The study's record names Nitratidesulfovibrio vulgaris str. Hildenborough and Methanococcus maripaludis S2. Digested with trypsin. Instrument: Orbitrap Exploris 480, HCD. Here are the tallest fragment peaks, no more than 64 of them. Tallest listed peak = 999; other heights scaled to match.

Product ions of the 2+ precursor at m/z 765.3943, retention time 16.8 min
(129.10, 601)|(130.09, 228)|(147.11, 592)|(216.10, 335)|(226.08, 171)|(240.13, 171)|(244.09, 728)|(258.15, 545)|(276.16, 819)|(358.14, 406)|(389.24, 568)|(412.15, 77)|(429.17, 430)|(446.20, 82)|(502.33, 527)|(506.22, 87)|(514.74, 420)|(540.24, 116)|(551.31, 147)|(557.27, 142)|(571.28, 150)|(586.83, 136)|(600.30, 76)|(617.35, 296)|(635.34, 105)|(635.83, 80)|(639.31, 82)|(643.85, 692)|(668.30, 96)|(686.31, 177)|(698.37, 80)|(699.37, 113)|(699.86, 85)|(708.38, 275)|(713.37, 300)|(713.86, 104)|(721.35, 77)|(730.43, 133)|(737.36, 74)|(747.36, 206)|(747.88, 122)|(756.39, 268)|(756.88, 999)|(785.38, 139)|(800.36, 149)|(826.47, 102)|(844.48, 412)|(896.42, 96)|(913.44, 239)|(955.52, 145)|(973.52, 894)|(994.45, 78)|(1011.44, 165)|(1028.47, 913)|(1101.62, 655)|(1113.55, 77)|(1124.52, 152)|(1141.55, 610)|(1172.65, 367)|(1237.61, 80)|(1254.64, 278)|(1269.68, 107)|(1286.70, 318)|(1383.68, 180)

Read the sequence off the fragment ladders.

Since the precursor at m/z 765.3943 has charge 2+, its neutral mass is 1528.774 Da.

Beginning at water plus a proton (19.018), read the y ions from the C-terminus:
y1 147.11: +128.09 = K
y2 276.16: +129.05 = E
y3 389.24: +113.08 = L/I
y4 502.33: +113.09 = L/I
y5 617.35: +115.02 = D
y6 730.43: +113.08 = L/I
y7 844.48: +114.05 = N
y8 973.52: +129.04 = E
y9 1101.62: +128.10 = K
y10 1172.65: +71.03 = A
y11 1286.70: +114.05 = N
The last y ion falls 243.08 short of MH+, which corresponds to possibly D + Q, or E + N, or G + W

b series, N-terminal residue first, counted from a proton (1.007):
b2 244.09: +243.08 = possibly D + Q, or E + N, or G + W
b3 358.14: +114.05 = N
b4 429.17: +71.03 = A
b5 557.27: +128.10 = K
b6 686.31: +129.04 = E
b7 800.36: +114.05 = N
b8 913.44: +113.08 = L/I
b9 1028.47: +115.03 = D
b10 1141.55: +113.08 = L/I
b11 1254.64: +113.09 = L/I
b12 1383.68: +129.04 = E
From the last b ion up to MH+ less water: 128.09 = K

What the steps support is <243.08>NAKENLDLLEK; they leave the rest open. L is written for L/I.

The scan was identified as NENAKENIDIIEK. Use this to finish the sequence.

NE weighs 243.086, for the gap of 243.08.
Peptide mass: 1528.773 Da (calculated).

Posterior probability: 99%
Peak annotations: y1-18 at 129.10, y1-17 at 130.09, y1 at 147.11, a2 at 216.10, b2-18 at 226.08, b2 at 244.09, y2-18 at 258.15, y2 at 276.16, b3 at 358.14, y3 at 389.24, b4-17 at 412.15, b4 at 429.17, y4 at 502.33, b9-17^2 at 506.22, b9^2 at 514.74, b5-17 at 540.24, y9^2 at 551.31, b5 at 557.27, b10^2 at 571.28, y10^2 at 586.83, y5 at 617.35, y11-17^2 at 635.34, y11^2 at 643.85, b6-18 at 668.30, b6 at 686.31, y12-18^2 at 699.37, y12-17^2 at 699.86, y12^2 at 708.38, y6 at 730.43, p-18^2 at 756.39, p-17^2 at 756.88, b7 at 800.36, y7-18 at 826.47, y7 at 844.48, b8-17 at 896.42, b8 at 913.44, y8-18 at 955.52, y8 at 973.52, b9-17 at 1011.44, b9 at 1028.47, y9 at 1101.62, a10 at 1113.55, b10-17 at 1124.52, b10 at 1141.55, y10 at 1172.65, b11-17 at 1237.61, b11 at 1254.64, y11-17 at 1269.68, y11 at 1286.70, b12 at 1383.68